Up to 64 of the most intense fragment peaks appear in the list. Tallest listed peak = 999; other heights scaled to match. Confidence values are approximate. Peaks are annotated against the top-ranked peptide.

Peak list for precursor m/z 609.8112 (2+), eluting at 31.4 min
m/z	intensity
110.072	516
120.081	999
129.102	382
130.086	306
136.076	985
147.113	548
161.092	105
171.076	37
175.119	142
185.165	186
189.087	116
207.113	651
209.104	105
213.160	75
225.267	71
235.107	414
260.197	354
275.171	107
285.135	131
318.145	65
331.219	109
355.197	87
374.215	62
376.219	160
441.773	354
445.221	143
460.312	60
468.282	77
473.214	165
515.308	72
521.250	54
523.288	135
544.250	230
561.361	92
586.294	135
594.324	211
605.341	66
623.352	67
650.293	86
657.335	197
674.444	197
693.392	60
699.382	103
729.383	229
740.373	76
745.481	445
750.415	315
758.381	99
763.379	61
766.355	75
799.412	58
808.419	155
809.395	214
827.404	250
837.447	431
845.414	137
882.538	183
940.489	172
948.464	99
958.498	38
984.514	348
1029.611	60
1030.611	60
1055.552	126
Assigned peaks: [(120.081, "Imm-F"), (136.076, "Imm-Y"), (207.113, "a2"), (147.113, "y1"), (837.447, "y9"), (235.107, "b2"), (129.102, "y1-H2O"), (984.514, "y10"), (750.415, "y8"), (130.086, "y1-NH3"), (594.324, "y6"), (376.219, "y4"), (523.288, "y5"), (1055.552, "y11"), (275.171, "y3"), (693.392, "y7")]
Possible peptides:
1. YAFSGVAFTGAK, 99%
Modified residues: none; Chemical formula: C58H83N13O16; Theoretical neutral mass: 1217.6081 Da; Mass error: -0.2 ppm; Intensity explained: 48%; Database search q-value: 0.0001; Taxon: Mus musculus; Measured neutral mass: 1217.608 Da

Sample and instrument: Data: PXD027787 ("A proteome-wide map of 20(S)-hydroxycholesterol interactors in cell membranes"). The sample was obtained from Mus musculus. Biotinylated probe pulldowns from NIH3T3 cell lysates; on-bead reduction, alkylation and trypsin digestion; C18 stage-tip desalting; TMT6/TMT10 labelling or label-free; Orbitrap Eclipse with real-time search and Q Exactive HF. The sample: strain: NIH3T3; material: cell lysate; extract: biotinylated 20(S)-hydroxycholesterol probe pulldown. Peptides were produced with trypsin as the protease. Acquired with HCD fragmentation.